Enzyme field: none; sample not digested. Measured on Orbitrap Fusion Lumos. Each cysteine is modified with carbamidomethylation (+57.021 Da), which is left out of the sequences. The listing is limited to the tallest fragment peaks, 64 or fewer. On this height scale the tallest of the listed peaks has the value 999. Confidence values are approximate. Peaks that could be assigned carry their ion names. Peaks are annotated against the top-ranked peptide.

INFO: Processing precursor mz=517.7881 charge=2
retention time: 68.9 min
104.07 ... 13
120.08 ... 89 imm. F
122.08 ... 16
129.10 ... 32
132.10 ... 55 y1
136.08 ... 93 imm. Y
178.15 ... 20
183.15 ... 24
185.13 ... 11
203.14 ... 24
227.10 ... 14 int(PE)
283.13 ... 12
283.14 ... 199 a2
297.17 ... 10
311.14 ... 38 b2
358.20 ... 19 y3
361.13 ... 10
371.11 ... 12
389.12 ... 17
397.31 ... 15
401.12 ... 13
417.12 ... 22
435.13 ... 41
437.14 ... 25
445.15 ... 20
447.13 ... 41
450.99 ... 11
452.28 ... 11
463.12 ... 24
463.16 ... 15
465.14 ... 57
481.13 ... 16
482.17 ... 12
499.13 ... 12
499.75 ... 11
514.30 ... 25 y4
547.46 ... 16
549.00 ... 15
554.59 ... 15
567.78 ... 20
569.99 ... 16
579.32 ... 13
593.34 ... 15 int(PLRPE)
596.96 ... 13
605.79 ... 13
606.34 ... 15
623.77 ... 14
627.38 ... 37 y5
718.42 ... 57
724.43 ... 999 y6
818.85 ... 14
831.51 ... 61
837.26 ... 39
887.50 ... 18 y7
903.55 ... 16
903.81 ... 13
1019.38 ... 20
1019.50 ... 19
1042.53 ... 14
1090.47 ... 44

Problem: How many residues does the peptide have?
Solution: It has 8 residues.

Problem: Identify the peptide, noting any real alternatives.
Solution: FYPLRPEL (0.99)

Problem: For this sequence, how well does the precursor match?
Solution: That is an error of +1.9 ppm, since the calculated m/z is 517.7871.

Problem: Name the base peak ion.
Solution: The peak at m/z 724.43 is the ion y6, which here means the last 6 residues (PLRPEL), charge 1+.

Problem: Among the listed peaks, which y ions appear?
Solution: y1, y3, y4, y5, y6 and y7.

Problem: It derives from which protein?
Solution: ER degradation-enhancing alpha-mannosidase-like protein 1 (EDEM1, Q92611), residues 487 to 494.